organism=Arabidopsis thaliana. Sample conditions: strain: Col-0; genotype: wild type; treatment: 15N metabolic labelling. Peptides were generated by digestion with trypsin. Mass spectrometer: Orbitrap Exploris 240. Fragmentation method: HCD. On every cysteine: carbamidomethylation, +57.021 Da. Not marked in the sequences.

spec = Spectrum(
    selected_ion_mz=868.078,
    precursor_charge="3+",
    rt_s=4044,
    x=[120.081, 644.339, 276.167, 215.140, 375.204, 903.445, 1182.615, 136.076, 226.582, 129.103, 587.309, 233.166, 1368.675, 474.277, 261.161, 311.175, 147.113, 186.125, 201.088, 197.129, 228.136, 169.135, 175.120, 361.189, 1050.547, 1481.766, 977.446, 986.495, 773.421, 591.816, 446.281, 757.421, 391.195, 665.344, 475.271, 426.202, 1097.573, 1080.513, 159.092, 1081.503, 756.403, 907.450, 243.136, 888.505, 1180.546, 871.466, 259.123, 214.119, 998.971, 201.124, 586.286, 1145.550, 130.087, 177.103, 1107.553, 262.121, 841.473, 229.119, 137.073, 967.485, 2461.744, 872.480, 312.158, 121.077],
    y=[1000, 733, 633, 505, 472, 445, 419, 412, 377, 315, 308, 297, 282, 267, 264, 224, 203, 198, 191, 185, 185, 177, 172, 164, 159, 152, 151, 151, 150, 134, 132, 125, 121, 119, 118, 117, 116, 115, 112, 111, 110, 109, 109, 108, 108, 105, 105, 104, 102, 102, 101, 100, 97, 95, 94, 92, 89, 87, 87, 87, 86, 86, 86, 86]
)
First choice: EIAEYYESDQKFEQ(+0.98)AIAYFEK
How sure: very low
Runners-up: EIAEYYESDQ(+0.98)KFEQAIAYFEK - very low
Precursor neutral mass: 2601.212 Da
What each peak is (first sequence): {"120.081": "immonium F", "129.103": "y1-18", "130.087": "y1-17", "136.076": "immonium Y", "147.113": "y1", "215.140": "a2", "243.136": "b2", "586.286": "y4", "998.971": "y16^2", "1080.513": "y17^2", "1081.503": "b18-18^2", "1180.546": "y19^2"}